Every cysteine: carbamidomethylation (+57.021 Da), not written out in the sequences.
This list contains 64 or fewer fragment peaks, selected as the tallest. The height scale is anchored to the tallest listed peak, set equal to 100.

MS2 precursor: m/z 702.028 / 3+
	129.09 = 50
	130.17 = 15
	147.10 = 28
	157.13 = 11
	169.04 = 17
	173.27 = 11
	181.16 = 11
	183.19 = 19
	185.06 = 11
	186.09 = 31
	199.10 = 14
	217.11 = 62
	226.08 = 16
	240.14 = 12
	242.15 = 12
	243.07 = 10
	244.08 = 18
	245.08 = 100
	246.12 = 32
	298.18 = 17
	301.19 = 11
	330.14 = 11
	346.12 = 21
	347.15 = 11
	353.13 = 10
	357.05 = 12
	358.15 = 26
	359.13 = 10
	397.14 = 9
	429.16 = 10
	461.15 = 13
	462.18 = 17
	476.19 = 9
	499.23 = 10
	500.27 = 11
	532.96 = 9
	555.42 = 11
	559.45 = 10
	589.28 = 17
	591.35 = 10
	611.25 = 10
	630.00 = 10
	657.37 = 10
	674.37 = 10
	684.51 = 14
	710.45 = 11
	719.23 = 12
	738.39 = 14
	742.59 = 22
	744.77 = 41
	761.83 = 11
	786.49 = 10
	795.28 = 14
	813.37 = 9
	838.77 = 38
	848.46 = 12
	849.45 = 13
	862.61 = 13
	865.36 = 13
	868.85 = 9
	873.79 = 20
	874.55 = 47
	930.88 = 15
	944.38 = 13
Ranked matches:
1. DELASLKEQLEEKESEVK: confident, 99%
Chemical formula: C89H150N22O36 | Calculated mass: 2103.0583 Da | Cleavages seen: 11 of 17 | Stretches of unproven order: D1-E2, S5-L6, E8-E11, S15-E16
Annotation: 147.10 y1, 246.12 y2, 462.18 y4, 591.35 y5, 719.23 y6, 848.46 y7, 674.37 y11²⁺, 738.39 y12²⁺, 838.77 y14²⁺, 245.08 b2, 358.15 b3, 429.16 b4, 129.09 y1-H2O, 611.25 b6-H2O, 555.42 b10-H2O²⁺, 684.51 b12-H2O²⁺, 217.11 a2, 330.14 a3

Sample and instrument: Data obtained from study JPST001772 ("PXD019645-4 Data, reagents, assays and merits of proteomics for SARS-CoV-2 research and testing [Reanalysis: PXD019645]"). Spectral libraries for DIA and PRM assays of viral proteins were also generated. Proteins were digested with trypsin. The data come from Orbitrap Fusion Lumos. Expect fragment mass errors of up to 0.5 m/z.